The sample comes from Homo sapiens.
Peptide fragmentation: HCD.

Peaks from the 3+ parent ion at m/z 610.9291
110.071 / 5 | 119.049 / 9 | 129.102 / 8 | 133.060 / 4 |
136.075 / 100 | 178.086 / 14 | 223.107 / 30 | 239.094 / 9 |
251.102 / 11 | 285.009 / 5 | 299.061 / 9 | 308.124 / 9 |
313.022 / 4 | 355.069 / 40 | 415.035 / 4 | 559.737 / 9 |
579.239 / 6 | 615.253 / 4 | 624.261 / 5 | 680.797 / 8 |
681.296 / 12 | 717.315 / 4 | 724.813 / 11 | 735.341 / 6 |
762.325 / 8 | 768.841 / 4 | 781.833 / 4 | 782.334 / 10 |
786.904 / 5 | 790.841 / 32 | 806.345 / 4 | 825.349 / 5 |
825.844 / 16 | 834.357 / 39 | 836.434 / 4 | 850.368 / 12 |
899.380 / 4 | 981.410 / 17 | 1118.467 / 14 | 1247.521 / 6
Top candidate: YSGYLEHMDRPFDSN
Est. probability: 0.99
Mods: none | Elemental formula: C80H111N21O27S | Theoretical neutral mass: 1829.7679 Da | Precursor error: -1.3 ppm | Share of listed intensity explained: 74% | Cleavages seen: 12 of 14 | Protein: Inactive peptidyl-prolyl cis-trans isomerase FKBP6 (FKBP6, O75344) | Organism: Homo sapiens | Observed mass: 1829.765 Da | Residues the ladder does not order: P11-D13
Assigned peaks:
- 110.071: imm(H)
- 133.060: y1
- 136.075: imm(Y)
- 223.107: a2
- 251.102: b2
- 308.124: b3
- 559.737: y9 2+
- 579.239: y5
- 615.253: y10-H2O 2+
- 624.261: y10 2+
- 680.797: y11 2+
- 681.296: y11 2+ iso1
- 735.341: y6
- 762.325: y12 2+
- 781.833: y13-H2O 2+
- 782.334: y13-NH3 2+
- 790.841: y13 2+
- 806.345: b13 2+
- 825.349: y14-H2O 2+
- 825.844: y14-NH3 2+
- 834.357: y14 2+
- 850.368: b7
- 981.410: b8
- 1118.467: y9
- 1247.521: y10